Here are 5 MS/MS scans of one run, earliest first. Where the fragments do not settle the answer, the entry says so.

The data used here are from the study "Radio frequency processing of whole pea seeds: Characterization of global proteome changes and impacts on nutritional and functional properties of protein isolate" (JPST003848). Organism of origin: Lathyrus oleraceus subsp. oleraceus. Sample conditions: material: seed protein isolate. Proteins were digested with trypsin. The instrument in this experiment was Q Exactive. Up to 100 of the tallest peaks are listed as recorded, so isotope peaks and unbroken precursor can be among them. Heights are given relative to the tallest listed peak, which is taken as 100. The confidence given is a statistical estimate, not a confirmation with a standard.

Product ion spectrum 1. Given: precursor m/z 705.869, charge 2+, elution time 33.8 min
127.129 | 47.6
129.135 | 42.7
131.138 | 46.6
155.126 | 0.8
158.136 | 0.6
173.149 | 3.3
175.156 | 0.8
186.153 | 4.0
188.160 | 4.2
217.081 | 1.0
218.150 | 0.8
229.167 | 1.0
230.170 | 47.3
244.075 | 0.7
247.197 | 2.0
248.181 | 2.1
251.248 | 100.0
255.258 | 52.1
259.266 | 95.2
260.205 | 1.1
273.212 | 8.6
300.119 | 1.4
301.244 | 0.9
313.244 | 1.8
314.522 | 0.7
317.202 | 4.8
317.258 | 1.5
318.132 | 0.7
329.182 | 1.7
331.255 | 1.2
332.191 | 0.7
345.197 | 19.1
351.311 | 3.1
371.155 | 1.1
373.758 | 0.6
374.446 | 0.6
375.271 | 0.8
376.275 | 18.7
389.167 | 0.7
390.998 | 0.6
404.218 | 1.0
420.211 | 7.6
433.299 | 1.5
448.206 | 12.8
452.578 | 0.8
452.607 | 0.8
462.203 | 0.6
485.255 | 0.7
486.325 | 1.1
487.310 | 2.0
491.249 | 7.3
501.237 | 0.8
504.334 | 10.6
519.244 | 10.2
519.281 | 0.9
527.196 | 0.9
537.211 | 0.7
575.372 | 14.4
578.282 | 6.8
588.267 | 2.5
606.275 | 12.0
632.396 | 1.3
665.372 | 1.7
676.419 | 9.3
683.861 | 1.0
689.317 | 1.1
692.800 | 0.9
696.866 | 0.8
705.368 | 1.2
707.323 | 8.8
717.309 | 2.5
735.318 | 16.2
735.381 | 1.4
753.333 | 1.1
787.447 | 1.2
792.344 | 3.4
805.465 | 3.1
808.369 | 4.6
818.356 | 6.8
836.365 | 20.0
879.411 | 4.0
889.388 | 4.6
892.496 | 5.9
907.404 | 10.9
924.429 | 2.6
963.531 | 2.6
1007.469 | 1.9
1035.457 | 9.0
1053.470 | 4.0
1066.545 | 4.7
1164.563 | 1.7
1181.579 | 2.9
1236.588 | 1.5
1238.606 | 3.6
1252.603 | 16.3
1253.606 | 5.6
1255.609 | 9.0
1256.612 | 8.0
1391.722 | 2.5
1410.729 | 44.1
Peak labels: 376.275 -> y1; 504.334 -> y2; 575.372 -> y3; 676.419 -> y4; 805.465 -> y5; 892.496 -> y6; 963.531 -> y7; 1066.545 -> y8; 345.197 -> b1; 448.206 -> b2; 519.244 -> b3; 606.275 -> b4; 735.318 -> b5; 836.365 -> b6; 907.404 -> b7; 1035.457 -> b8; 486.325 -> y2-H2O; 487.310 -> y2-NH3; 787.447 -> y5-H2O; 501.237 -> b3-H2O; 588.267 -> b4-H2O; 717.309 -> b5-H2O; 818.356 -> b6-H2O; 889.388 -> b7-H2O; 317.202 -> a1; 420.211 -> a2; 491.249 -> a3; 578.282 -> a4; 707.323 -> a5; 808.369 -> a6; 879.411 -> a7; 1007.469 -> a8; 696.866 -> p-H2O++; 1410.729 -> p; 300.119 -> internal-SET-H2O; 318.132 -> internal-SET; 389.167 -> internal-ASET; 230.170 -> tag ion; 127.129 -> tag reporter; 129.135 -> tag reporter; 131.138 -> tag reporter
ID: [+229.1629]-DCASETAQK[+229.1629], fairly confident

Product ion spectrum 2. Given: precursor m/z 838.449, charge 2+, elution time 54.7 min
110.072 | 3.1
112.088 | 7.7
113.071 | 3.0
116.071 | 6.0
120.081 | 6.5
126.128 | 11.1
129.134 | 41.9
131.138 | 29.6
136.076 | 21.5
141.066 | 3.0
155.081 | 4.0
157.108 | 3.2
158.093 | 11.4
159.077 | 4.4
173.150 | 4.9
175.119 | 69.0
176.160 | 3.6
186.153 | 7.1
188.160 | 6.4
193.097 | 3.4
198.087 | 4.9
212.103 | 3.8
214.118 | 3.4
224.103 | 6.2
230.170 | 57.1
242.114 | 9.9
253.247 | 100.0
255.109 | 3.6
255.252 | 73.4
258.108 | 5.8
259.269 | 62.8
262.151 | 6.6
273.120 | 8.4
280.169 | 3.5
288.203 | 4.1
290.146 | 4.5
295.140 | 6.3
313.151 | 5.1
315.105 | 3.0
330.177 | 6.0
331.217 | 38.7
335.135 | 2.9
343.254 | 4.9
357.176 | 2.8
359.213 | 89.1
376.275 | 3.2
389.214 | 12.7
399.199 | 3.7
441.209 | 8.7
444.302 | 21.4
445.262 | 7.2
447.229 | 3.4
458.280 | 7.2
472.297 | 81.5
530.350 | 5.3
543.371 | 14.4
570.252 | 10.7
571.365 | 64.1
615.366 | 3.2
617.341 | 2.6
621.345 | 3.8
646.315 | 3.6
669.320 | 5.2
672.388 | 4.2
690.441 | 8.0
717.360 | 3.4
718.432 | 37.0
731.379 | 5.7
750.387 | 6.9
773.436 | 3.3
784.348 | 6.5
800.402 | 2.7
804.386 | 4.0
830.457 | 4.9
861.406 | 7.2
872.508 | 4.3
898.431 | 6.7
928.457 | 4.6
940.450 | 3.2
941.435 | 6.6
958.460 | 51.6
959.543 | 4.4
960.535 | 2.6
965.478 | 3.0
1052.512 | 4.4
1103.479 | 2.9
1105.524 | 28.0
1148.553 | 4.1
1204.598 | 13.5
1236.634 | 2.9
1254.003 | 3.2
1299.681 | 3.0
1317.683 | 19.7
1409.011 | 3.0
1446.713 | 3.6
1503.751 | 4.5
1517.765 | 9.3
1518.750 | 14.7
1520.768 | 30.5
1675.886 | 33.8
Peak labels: 175.119 -> y1; 290.146 -> y2; 389.214 -> y3; 646.315 -> y5; 717.360 -> y6; 804.386 -> y7; 861.406 -> y8; 958.460 -> y9; 1105.524 -> y10; 458.280 -> b2; 571.365 -> b3; 718.432 -> b4; 872.508 -> b6; 959.543 -> b7; 157.108 -> y1-H2O; 158.093 -> y1-NH3; 273.120 -> y2-NH3; 940.450 -> y9-H2O; 941.435 -> y9-NH3; 543.371 -> a3; 690.441 -> a4; 1675.886 -> p; 224.103 -> internal-PGS-H2O; 242.114 -> internal-PGS; 313.151 -> internal-PGSA; 357.176 -> internal-QEV; 441.209 -> internal-PGSAQ; 570.252 -> internal-PGSAQE; 112.088 -> immonium R-NH3; 120.081 -> immonium F; 230.170 -> tag ion; 126.128 -> tag reporter; 129.134 -> tag reporter; 131.138 -> tag reporter
ID: (+229.16)-DLLFPGSAQEVDR, leaning

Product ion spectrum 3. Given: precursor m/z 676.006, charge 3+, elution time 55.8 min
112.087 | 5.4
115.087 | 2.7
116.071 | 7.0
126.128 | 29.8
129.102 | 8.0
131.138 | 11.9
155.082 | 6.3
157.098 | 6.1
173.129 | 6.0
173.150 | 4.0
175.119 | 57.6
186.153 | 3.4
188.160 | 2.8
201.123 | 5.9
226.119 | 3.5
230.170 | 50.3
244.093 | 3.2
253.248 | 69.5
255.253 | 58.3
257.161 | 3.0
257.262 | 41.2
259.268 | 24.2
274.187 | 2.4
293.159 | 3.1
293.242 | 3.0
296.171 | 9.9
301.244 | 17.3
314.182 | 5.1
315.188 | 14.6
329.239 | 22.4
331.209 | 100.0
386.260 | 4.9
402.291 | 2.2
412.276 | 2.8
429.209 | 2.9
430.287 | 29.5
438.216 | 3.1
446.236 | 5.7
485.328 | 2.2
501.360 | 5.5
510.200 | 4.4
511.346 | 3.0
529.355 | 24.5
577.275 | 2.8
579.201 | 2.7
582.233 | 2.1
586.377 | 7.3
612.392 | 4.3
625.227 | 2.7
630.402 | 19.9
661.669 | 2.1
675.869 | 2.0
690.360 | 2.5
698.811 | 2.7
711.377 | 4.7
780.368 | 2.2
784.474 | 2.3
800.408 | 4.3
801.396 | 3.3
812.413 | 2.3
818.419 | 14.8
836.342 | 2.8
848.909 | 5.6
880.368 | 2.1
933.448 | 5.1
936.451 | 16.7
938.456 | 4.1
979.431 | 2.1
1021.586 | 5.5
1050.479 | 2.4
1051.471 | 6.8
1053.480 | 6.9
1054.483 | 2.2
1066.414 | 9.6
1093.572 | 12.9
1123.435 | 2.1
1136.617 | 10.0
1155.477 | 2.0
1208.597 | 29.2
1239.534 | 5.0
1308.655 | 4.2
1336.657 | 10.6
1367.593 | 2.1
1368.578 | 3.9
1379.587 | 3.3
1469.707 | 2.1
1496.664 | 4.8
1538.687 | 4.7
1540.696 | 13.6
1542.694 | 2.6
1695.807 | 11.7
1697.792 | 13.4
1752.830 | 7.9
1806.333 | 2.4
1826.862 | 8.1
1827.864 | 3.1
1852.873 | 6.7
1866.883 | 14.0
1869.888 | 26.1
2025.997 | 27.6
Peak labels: 175.119 -> y1; 274.187 -> y2; 331.209 -> y3; 446.236 -> y4; 577.275 -> y5; 690.360 -> y6; 818.419 -> y7; 933.448 -> y8; 698.811 -> y13++; 1697.792 -> y16; 329.239 -> b1; 430.287 -> b2; 529.355 -> b3; 630.402 -> b4; 784.474 -> b6; 1093.572 -> b9; 1208.597 -> b10; 1336.657 -> b11; 1695.807 -> b14; 1752.830 -> b15; 257.161 -> y2-NH3; 314.182 -> y3-NH3; 429.209 -> y4-NH3; 800.408 -> y7-H2O; 801.396 -> y7-NH3; 1379.587 -> y13-NH3; 412.276 -> b2-H2O; 511.346 -> b3-H2O; 612.392 -> b4-H2O; 301.244 -> a1; 402.291 -> a2; 501.360 -> a3; 1308.655 -> a11; 2025.997 -> p; 129.102 -> internal-GV-CO; 155.082 -> internal-PG; 157.098 -> internal-GV; 173.129 -> internal-TV-CO; 201.123 -> internal-TV; 226.119 -> internal-PGA; 244.093 -> internal-DQ; 579.201 -> internal-PGATD(+21.98)D; 112.087 -> immonium R-NH3; 230.170 -> tag ion; 126.128 -> tag reporter; 131.138 -> tag reporter
ID: (+229.16)-VTVTPGATDDQIMDGVR, carrying a sodium ion in place of a proton (+21.982 Da) at an undetermined site, fairly confident

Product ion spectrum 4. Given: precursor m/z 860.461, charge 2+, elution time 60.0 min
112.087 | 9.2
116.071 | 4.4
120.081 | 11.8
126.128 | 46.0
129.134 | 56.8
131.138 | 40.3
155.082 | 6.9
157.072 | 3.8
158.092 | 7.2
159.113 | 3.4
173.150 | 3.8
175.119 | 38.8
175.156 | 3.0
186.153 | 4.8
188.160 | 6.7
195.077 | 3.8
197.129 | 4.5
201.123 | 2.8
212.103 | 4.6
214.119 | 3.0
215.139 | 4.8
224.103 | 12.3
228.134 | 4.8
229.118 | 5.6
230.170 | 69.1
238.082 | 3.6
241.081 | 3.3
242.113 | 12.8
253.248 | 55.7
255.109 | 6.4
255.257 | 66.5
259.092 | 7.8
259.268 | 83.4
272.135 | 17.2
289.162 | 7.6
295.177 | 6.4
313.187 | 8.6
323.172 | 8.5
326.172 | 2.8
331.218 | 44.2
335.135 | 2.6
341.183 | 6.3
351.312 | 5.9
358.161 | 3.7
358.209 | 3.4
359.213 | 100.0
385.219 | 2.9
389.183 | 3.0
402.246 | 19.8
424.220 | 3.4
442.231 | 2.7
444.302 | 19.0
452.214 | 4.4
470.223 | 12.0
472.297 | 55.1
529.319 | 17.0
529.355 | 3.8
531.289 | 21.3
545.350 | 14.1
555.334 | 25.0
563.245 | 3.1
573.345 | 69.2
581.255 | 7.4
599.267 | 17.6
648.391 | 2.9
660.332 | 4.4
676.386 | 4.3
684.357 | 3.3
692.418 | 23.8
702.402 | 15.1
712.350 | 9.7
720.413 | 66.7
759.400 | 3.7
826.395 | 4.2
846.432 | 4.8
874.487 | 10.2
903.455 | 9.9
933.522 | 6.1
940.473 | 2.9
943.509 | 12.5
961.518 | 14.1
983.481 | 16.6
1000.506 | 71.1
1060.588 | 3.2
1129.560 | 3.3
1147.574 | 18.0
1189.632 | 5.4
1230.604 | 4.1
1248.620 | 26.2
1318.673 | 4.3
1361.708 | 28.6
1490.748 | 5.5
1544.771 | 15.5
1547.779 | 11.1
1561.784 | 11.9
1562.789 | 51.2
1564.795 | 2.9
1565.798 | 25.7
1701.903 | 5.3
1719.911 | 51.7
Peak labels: 175.119 -> y1; 289.162 -> y2; 402.246 -> y3; 531.289 -> y4; 660.332 -> y5; 759.400 -> y6; 846.432 -> y7; 903.455 -> y8; 1000.506 -> y9; 1147.574 -> y10; 1248.620 -> y11; 1361.708 -> y12; 359.213 -> b1; 472.297 -> b2; 573.345 -> b3; 720.413 -> b4; 874.487 -> b6; 961.518 -> b7; 1060.588 -> b8; 1189.632 -> b9; 1318.673 -> b10; 158.092 -> y1-NH3; 272.135 -> y2-NH3; 385.219 -> y3-NH3; 983.481 -> y9-NH3; 1129.560 -> y10-H2O; 1230.604 -> y11-H2O; 555.334 -> b3-H2O; 702.402 -> b4-H2O; 943.509 -> b7-H2O; 331.218 -> a1; 444.302 -> a2; 545.350 -> a3; 692.418 -> a4; 933.522 -> a7; 1719.911 -> p; 155.082 -> internal-PG; 197.129 -> internal-LT-H2O; 201.123 -> internal-VQ(+0.98)-CO; 215.139 -> internal-LT; 224.103 -> internal-PGS-H2O; 228.134 -> internal-IN; 229.118 -> internal-VQ(+0.98); 241.081 -> internal-Q(+0.98)E-H2O; 242.113 -> internal-PGS; 259.092 -> internal-Q(+0.98)E; 341.183 -> internal-PGSV; 358.161 -> internal-VQ(+0.98)E; 389.183 -> internal-FPGS; 470.223 -> internal-PGSVQ(+0.98); 599.267 -> internal-PGSVQ(+0.98)E; 112.087 -> immonium R-NH3; 120.081 -> immonium F; 230.170 -> tag ion; 126.128 -> tag reporter; 129.134 -> tag reporter; 131.138 -> tag reporter
ID: (+229.16)-ELTFPGSVQ(+0.98)EINR, confident

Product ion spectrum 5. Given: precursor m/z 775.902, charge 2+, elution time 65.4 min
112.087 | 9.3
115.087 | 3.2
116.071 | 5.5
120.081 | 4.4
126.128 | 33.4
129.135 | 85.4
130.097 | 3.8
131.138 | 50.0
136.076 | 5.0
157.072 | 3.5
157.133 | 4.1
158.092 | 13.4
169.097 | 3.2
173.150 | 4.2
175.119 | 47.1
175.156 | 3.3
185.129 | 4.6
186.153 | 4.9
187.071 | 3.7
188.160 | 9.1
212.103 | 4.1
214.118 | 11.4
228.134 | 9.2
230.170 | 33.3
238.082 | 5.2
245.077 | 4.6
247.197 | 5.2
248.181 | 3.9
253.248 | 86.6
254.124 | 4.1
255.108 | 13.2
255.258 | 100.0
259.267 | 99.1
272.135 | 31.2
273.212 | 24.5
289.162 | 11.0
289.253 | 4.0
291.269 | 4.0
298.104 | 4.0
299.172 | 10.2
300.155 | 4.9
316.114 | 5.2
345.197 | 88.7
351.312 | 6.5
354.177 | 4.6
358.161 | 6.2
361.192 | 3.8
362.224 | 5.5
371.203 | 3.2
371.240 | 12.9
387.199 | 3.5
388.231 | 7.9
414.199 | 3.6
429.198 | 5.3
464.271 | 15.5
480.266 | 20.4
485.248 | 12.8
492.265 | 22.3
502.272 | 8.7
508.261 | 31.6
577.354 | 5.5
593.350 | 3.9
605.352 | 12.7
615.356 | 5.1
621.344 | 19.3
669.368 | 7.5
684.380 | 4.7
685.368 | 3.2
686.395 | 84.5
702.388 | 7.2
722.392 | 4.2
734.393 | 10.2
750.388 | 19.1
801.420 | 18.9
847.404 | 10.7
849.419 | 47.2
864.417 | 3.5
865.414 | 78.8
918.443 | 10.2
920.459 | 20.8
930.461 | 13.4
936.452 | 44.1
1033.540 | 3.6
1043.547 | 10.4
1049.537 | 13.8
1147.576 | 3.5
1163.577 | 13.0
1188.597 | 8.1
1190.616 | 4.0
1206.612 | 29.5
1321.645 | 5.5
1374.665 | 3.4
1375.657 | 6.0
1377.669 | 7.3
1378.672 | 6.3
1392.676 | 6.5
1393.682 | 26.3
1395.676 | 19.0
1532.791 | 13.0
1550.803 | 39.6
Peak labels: 175.119 -> y1; 289.162 -> y2; 388.231 -> y3; 502.272 -> y4; 615.356 -> y5; 686.395 -> y6; 801.420 -> y7; 930.461 -> y8; 1043.547 -> y9; 1206.612 -> y10; 345.197 -> b1; 508.261 -> b2; 621.344 -> b3; 750.388 -> b4; 865.414 -> b5; 936.452 -> b6; 1049.537 -> b7; 1163.577 -> b8; 158.092 -> y1-NH3; 272.135 -> y2-NH3; 371.203 -> y3-NH3; 485.248 -> y4-NH3; 669.368 -> y6-NH3; 1188.597 -> y10-H2O; 847.404 -> b5-H2O; 918.443 -> b6-H2O; 480.266 -> a2; 593.350 -> a3; 722.392 -> a4; 1550.803 -> p; 157.133 -> internal-AL-CO; 185.129 -> internal-AL; 187.071 -> internal-DA; 214.118 -> internal-NV; 228.134 -> internal-LN; 245.077 -> internal-ED; 298.104 -> internal-EDA-H2O; 299.172 -> internal-ALN; 300.155 -> internal-DAL; 316.114 -> internal-EDA; 358.161 -> internal-LED; 414.199 -> internal-DALN; 429.198 -> internal-LEDA; 112.087 -> immonium R-NH3; 136.076 -> immonium Y; 230.170 -> tag ion; 126.128 -> tag reporter; 129.135 -> tag reporter; 131.138 -> tag reporter
ID: (+229.16)-DYLEDALNVNR, leaning